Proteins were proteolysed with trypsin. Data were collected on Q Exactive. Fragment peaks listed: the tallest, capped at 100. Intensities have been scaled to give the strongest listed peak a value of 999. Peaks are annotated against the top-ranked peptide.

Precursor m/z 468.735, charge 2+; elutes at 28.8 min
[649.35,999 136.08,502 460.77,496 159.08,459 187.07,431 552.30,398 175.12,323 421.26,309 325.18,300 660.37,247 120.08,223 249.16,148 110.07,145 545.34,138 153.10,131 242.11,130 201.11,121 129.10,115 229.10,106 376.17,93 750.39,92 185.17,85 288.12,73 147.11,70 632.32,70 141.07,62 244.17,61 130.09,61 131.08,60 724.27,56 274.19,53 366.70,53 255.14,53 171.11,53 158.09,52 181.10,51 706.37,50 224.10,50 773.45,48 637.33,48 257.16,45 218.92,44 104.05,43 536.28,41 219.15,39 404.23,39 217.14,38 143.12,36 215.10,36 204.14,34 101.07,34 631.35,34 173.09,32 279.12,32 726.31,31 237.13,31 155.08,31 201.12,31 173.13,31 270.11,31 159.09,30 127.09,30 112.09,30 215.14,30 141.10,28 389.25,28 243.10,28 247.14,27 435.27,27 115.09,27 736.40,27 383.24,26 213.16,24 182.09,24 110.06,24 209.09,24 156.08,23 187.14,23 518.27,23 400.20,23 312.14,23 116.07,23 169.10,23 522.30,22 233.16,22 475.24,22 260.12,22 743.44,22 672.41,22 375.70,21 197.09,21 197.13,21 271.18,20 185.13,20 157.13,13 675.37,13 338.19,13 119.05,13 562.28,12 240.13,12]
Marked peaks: 104.05 imm M, 112.09 imm R-NH3, 120.08 imm F, 155.08 internal-AT-H2O, 158.09 y1-NH3+, 159.08 a2+, 173.09 internal-AT, 175.12 y1+, 187.07 b2+, 201.11 internal-PM-CO, 219.15 internal-FV-CO, 229.10 internal-PM, 247.14 internal-FV, 257.16 y2-NH3+, 260.12 a3+, 270.11 b3-H2O+, 274.19 y2+, 279.12 internal-MF, 288.12 b3+, 325.18 y5++, 366.70 y6-H2O++, 375.70 y6++, 376.17 internal-PMF, 404.23 y3-NH3+, 421.26 y3+, 475.24 internal-PMFV, 552.30 y4+, 632.32 y5-NH3+, 649.35 y5+, 750.39 y6+
Best hit: DATPMFVR (very high, 99%)
Mods: none
Theoretical neutral mass: 935.4535 Da
Matched intensity: 53%
Bonds covered: 6 of 7